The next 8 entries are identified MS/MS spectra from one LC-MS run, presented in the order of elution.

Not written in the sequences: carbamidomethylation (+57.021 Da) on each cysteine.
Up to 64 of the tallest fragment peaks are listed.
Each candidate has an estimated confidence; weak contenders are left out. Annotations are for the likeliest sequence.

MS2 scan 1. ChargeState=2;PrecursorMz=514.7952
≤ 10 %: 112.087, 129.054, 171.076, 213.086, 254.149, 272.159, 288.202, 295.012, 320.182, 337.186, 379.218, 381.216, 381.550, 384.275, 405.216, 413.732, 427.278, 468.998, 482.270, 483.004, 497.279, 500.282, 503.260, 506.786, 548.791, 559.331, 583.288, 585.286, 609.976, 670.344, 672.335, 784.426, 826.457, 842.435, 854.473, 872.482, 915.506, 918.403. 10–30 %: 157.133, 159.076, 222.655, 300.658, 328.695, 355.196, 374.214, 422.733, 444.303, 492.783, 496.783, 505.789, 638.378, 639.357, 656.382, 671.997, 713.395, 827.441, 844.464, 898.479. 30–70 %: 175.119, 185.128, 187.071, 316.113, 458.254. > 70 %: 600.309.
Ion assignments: 175.119 y1 +R; 444.303 y3 +LR; 559.331 y4 +D; 656.382 y5 +P; 328.695 y5^2; 379.218 y6^2 +T; 844.464 y7 +S; 422.733 y7^2; 915.506 y8 +A; 458.254 y8^2; 185.128 b2 +LA; 272.159 b3 +S; 585.286 b6 +TPD; 854.473 b8 +LR; 427.278 y3-NH3; 638.378 y5-H2O; 639.357 y5-NH3; 320.182 y5-NH3^2; 826.457 y7-H2O; 827.441 y7-NH3; 413.732 y7-H2O^2; 898.479 y8-NH3; 254.149 b3-H2O; 355.196 b4-H2O; 157.133 a2; 505.789 p-H2O^2; 159.076 internal AS; 213.086 internal PD; 482.270 internal PDLR; 112.087 immonium R-NH3
Candidates:
  LASTPDLRR (99%)

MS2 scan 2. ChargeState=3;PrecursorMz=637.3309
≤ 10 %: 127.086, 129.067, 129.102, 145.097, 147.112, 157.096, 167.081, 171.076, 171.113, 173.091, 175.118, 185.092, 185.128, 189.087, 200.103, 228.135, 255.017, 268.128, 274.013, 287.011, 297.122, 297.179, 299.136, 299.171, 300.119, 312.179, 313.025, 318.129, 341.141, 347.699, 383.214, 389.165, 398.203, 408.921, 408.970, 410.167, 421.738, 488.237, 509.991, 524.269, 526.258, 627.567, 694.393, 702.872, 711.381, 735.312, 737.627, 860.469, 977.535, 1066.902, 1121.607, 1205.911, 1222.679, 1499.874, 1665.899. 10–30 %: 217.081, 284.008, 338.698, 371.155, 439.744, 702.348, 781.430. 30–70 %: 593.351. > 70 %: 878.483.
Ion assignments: 175.118 y1 +R; 312.179 y2 +H; 383.214 y3 +A; 593.351 y5 +PI; 297.179 y5^2; 694.393 y6 +T; 347.699 y6^2; 781.430 y7 +S; 878.483 y8 +P; 439.744 y8^2; 1121.607 y11 +GSV; 711.381 y14^2 +QAT; 217.081 b2 +TD; 318.129 b3 +T; 389.165 b4 +A; 488.237 b5 +V; 338.698 y6-H2O^2; 860.469 y8-H2O; 300.119 b3-H2O; 371.155 b4-H2O; 189.087 a2; 145.097 internal TA-CO; 157.096 internal PS-CO; 167.081 internal PS-H2O; 171.113 internal AV; 173.091 internal TA; 185.092 internal PS; 185.128 internal IA; 200.103 internal QA; 228.135 internal VQ; 299.171 internal AVQ
Candidates:
  TDTAVQATGSVPSTPIAHR at M+1 (90%)

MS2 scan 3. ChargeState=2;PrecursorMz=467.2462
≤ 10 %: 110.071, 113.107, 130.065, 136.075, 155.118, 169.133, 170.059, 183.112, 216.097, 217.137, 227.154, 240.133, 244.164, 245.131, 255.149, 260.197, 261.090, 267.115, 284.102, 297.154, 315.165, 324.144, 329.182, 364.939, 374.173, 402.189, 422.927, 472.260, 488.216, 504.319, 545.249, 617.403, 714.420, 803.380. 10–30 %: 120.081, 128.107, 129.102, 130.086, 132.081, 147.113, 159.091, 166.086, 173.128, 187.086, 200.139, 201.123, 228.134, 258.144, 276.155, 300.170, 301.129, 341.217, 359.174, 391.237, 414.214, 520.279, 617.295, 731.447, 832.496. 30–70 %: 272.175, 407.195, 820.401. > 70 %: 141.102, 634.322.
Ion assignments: 147.113 y1 +K; 276.155 y2 +E; 407.195 y3 +M; 520.279 y4 +L; 634.322 y5 +N; 820.401 y6 +W; 300.170 b2 +LW; 414.214 b3 +N; 129.102 y1-H2O; 130.086 y1-NH3; 258.144 y2-H2O; 617.295 y5-NH3; 803.380 y6-NH3; 402.189 y6-NH3^2; 272.175 a2; 200.139 internal NL-CO; 217.137 internal LM-CO; 228.134 internal NL; 245.131 internal LM; 261.090 internal ME; 301.129 internal WN; 359.174 internal NLM; 374.173 internal LME; 488.216 internal NLME; 545.249 internal WNLM; 159.091 immonium W
Candidates:
  LWNLMEK (98%)

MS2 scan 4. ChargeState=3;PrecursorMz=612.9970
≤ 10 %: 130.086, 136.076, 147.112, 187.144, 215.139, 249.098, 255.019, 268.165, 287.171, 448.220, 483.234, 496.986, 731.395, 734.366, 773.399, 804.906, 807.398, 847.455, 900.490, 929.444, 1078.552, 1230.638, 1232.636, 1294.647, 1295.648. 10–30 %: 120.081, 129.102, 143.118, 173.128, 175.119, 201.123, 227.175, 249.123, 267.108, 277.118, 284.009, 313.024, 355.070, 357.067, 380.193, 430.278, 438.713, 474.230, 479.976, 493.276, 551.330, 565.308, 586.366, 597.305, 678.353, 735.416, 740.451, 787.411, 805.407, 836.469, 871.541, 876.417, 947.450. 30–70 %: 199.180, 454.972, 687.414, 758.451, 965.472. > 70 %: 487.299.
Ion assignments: 175.119 y1 +R; 430.278 y4 +AAI; 487.299 y5 +G; 586.366 y6 +V; 687.414 y7 +T; 758.451 y8 +A; 871.541 y9 +I; 267.108 b2 +EH; 380.193 b3 +I; 493.276 b4 +I; 678.353 b6 +GQ; 807.398 b7 +E; 965.472 b9 +SA; 483.234 b9^2; 1078.552 b10 +I; 249.098 b2-H2O; 876.417 b8-H2O; 438.713 b8-H2O^2; 947.450 b9-H2O; 474.230 b9-H2O^2; 1232.636 b12-H2O; 173.128 internal TV-CO; 199.180 internal II-CO; 201.123 internal TV; 227.175 internal II
Candidates:
  EHIIGQESAIATVGAAIR at M+1 (90%)

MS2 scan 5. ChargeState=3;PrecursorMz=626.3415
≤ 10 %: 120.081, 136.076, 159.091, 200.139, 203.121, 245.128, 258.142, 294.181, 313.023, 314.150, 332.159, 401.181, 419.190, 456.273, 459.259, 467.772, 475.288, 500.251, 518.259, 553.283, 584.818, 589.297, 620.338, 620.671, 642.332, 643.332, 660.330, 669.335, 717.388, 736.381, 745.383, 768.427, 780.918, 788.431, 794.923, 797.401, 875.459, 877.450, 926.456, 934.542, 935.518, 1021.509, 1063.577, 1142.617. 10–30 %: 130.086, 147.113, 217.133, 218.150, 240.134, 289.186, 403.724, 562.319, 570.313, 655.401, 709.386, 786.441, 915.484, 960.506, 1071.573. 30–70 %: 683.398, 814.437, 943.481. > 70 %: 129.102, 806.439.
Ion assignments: 147.113 y1 +K; 218.150 y2 +A; 289.186 y3 +A; 475.288 y5 +SV; 562.319 y6 +S; 709.386 y7 +F; 806.439 y8 +P; 403.724 y8^2; 934.542 y9 +K; 467.772 y9^2; 1063.577 y10 +E; 456.273 b3 +RLW; 570.313 b4 +N; 683.398 b5 +L; 814.437 b6 +M; 943.481 b7 +E; 1071.573 b8 +K; 584.818 b9^2 +P; 745.383 b12^2 +FSS; 794.923 b13^2 +V; 129.102 y1-H2O; 130.086 y1-NH3; 200.139 y2-H2O; 788.431 y8-H2O; 459.259 y9-NH3^2; 589.297 y11-NH3^2; 553.283 b4-NH3; 926.456 b7-NH3; 736.381 b12-H2O^2; 655.401 a5; 786.441 a6; 915.484 a7; 620.338 p-H2O^3; 620.671 p-NH3^3; 217.133 internal PF-CO; 240.134 internal EK-H2O; 245.128 internal PF; 258.142 internal EK; 314.150 internal PFS-H2O; 332.159 internal PFS; 419.190 internal PFSS; 518.259 internal PFSSV; 120.081 immonium F; 159.091 immonium W
Candidates:
  RLWNLMEKPFSSVAAK (99%)

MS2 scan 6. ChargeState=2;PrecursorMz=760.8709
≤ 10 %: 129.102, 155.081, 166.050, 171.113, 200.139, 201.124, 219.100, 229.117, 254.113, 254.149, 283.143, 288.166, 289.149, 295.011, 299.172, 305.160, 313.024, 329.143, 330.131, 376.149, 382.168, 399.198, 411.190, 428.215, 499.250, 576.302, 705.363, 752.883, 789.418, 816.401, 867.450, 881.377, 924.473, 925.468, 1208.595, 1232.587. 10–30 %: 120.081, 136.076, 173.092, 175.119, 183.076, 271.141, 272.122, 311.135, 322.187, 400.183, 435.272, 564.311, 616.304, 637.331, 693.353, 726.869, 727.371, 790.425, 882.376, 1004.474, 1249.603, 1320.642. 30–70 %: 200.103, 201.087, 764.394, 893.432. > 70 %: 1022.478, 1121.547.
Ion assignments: 175.119 y1 +R; 322.187 y2 +F; 435.272 y3 +L; 564.311 y4 +E; 693.353 y5 +E; 764.394 y6 +A; 893.432 y7 +E; 1022.478 y8 +E; 1121.547 y9 +V; 1249.603 y10 +Q; 1320.642 y11 +A; 200.103 b2 +AQ; 271.141 b3 +A; 399.198 b4 +Q; 305.160 y2-NH3; 1004.474 y8-H2O; 1232.587 y10-NH3; 616.304 y10-H2O^2; 183.076 b2-NH3; 254.113 b3-NH3; 382.168 b4-NH3; 173.092 internal EA-CO; 201.087 internal EA; 201.124 internal VE-CO; 229.117 internal VE; 299.172 internal AQV; 330.131 internal EEA; 428.215 internal AQVE; 120.081 immonium F
Candidates:
  AQAQVEEAEELFR at M+1 (85%)

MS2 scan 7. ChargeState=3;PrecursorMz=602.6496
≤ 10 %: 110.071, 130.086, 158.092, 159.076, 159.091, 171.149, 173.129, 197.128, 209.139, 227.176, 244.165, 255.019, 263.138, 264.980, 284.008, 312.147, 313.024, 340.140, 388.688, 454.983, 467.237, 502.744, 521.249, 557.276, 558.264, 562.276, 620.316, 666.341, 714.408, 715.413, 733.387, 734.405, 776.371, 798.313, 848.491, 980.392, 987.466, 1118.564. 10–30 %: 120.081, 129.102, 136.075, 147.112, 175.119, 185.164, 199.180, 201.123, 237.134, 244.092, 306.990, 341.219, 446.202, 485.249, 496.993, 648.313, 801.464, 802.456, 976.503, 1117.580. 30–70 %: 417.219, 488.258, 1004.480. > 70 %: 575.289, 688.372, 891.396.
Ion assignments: 175.119 y1 +R; 417.219 y4 +GQG; 488.258 y5 +A; 575.289 y6 +S; 688.372 y7 +L; 237.134 b2 +HV; 485.249 b4 +TF; 648.313 b5 +Y; 776.371 b6 +Q; 388.688 b6^2; 891.396 b7 +D; 446.202 b7^2; 1004.480 b8 +L; 502.744 b8^2; 158.092 y1-NH3; 557.276 y6-H2O; 558.264 y6-NH3; 467.237 b4-H2O; 209.139 a2; 620.316 a5; 159.076 internal SA; 173.129 internal VT-CO; 199.180 internal LI-CO; 201.123 internal VT; 227.176 internal LI; 244.092 internal QD; 110.071 immonium H; 120.081 immonium F; 136.075 immonium Y
Candidates:
  HVTFYQDLILSAGQGR at M+1 (90%)

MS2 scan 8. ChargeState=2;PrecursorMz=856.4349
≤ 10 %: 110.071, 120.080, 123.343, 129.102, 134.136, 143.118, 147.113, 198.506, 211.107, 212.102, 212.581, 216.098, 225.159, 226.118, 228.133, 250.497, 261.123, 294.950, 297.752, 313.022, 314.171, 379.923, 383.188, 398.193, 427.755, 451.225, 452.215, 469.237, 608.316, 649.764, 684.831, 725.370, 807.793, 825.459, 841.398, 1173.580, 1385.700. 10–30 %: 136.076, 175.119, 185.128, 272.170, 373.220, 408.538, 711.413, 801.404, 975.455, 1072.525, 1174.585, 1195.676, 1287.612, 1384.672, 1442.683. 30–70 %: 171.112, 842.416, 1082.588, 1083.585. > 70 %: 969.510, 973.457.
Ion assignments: 175.119 y1 +R; 272.170 y2 +P; 373.220 y3 +T; 711.413 y6 +PQL; 825.459 y7 +N; 969.510 y9 +GS; 1082.588 y10 +L; 1195.676 y11 +L; 228.133 b2 +[Carbamyl]-IA; 725.370 b6-H2O; 129.102 a1; 1083.585 y10+i
Candidates:
  [Carbamyl]-IAECLLGSNPQLTPR (90%)

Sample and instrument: The specimen is from Homo sapiens. Proteins were subjected to digestion with trypsin. For these spectra the fragmentation method was HCD.